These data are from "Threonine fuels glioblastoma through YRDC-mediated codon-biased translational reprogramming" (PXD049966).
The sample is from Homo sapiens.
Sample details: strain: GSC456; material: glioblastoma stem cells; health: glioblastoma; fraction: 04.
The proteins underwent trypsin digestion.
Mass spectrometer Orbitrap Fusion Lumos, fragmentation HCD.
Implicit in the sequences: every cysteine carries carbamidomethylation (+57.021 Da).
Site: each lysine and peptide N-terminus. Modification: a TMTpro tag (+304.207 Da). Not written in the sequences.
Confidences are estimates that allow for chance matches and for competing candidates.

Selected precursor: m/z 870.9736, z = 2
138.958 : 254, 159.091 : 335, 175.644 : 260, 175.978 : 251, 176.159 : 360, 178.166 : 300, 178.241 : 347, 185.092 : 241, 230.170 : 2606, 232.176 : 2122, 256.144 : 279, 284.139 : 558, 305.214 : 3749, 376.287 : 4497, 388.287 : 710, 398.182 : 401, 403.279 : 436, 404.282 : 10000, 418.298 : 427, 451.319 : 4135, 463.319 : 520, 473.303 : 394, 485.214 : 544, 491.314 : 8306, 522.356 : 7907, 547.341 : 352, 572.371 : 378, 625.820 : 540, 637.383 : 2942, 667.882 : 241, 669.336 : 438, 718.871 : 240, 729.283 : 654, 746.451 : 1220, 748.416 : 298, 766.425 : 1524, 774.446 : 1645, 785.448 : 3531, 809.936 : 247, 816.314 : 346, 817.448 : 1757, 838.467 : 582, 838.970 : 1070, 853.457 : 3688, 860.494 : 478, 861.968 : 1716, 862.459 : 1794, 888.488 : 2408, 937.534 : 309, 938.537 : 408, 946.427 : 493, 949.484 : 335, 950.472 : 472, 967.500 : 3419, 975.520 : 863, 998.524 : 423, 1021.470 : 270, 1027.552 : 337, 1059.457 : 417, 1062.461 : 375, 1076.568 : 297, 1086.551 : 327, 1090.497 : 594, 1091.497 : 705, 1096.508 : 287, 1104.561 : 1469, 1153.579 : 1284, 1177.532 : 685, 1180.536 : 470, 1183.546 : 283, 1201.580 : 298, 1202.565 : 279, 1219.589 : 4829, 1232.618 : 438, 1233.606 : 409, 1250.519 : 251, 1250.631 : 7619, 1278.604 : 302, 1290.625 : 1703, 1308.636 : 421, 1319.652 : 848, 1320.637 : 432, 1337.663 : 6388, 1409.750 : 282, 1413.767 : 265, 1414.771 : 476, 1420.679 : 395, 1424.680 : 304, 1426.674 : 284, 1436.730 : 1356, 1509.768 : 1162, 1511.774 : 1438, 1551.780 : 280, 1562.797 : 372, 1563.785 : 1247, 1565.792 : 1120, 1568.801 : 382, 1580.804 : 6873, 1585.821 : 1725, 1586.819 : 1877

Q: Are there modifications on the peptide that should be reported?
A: None to report.

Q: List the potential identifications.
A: VSPWNSEDAK (prob. 0.99)

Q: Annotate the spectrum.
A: 451.319 -> y1 | 522.356 -> y2 | 637.383 -> y3 | 766.425 -> y4 | 853.457 -> y5 | 967.500 -> y6 | 1153.579 -> y7 | 1250.631 -> y8 | 625.820 -> y8++ | 1337.663 -> y9 | 669.336 -> y9++ | 404.282 -> b1 | 491.314 -> b2 | 774.446 -> b4 | 888.488 -> b5 | 975.520 -> b6 | 1104.561 -> b7 | 1219.589 -> b8 | 1290.625 -> b9 | 748.416 -> y4-H2O | 949.484 -> y6-H2O | 950.472 -> y6-NH3 | 1232.618 -> y8-H2O | 1233.606 -> y8-NH3 | 1319.652 -> y9-H2O | 1320.637 -> y9-NH3 | 473.303 -> b2-H2O | 1086.551 -> b7-H2O | 1201.580 -> b8-H2O | 1202.565 -> b8-NH3 | 376.287 -> a1 | 463.319 -> a2 | 746.451 -> a4 | 860.494 -> a5 | 1076.568 -> a7 | 861.968 -> precursor-H2O++ | 862.459 -> precursor-NH3++ | 185.092 -> internal SP | 256.144 -> internal PW-CO | 284.139 -> internal PW | 398.182 -> internal PWN | 485.214 -> internal SPWN | 729.283 -> internal PWNSED | 159.091 -> imm. W | 305.214 -> tag ion

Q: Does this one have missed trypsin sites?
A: It has none.

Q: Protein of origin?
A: Pyruvate dehydrogenase E1 component subunit beta, mitochondrial (PDHB, P11177), residues 175 to 184.

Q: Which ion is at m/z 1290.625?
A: m/z 1290.625 is assigned as b9, that is, the first 9 residues (VSPWNSEDA), charge 1+.

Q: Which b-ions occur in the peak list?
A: b1, b2, b4, b5, b6, b7, b8 and b9.